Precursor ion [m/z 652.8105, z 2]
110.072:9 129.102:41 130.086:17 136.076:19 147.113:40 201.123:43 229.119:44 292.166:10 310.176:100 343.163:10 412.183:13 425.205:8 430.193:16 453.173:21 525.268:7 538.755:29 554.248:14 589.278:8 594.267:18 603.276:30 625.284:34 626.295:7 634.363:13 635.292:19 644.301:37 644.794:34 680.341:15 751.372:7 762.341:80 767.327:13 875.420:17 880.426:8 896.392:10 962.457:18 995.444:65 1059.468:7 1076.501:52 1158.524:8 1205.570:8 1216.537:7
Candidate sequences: {"VENSIHAEDYK": "99%"}
Molecular formula: C56H85N15O21; Precursor error: +1.5 ppm; Matched intensity: 87%; Bonds covered: 10 of 10; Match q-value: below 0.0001; Observed mass: 1303.606 Da; Order not fixed by the main ion series: none
Annotated peaks: 310.176 = y2+ | 762.341 = y6+ | 995.444 = b9+ | 1076.501 = y9+ | 229.119 = b2+ | 201.123 = a2+ | 129.102 = y1-H2O+ | 147.113 = y1+ | 644.301 = precursor-NH3++ | 625.284 = y5+ | 603.276 = y10++ | 538.755 = y9++ | 453.173 = int. HAED | 136.076 = Y immonium | 594.267 = y10-H2O++ | 962.457 = y8+ | 130.086 = y1-NH3+ | 875.420 = y7+ | 430.193 = b4+ | 680.341 = b6+ | 554.248 = y4+ | 412.183 = b4-H2O+ | 343.163 = b3+ | 292.166 = y2-H2O+ | 110.072 = H immonium | 880.426 = b8+ | 425.205 = y3+ | 1158.524 = b10+ | 525.268 = b5-H2O+ | 1059.468 = y9-NH3+ | 751.372 = b7+

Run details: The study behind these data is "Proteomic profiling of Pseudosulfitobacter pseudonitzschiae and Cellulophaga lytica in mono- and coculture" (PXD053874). Organisms in this study: Cellulophaga lytica and Pseudosulfitobacter pseudonitzschiae. The proteins were cleaved with trypsin. MS/MS on Orbitrap Exploris 480, fragmentation by HCD.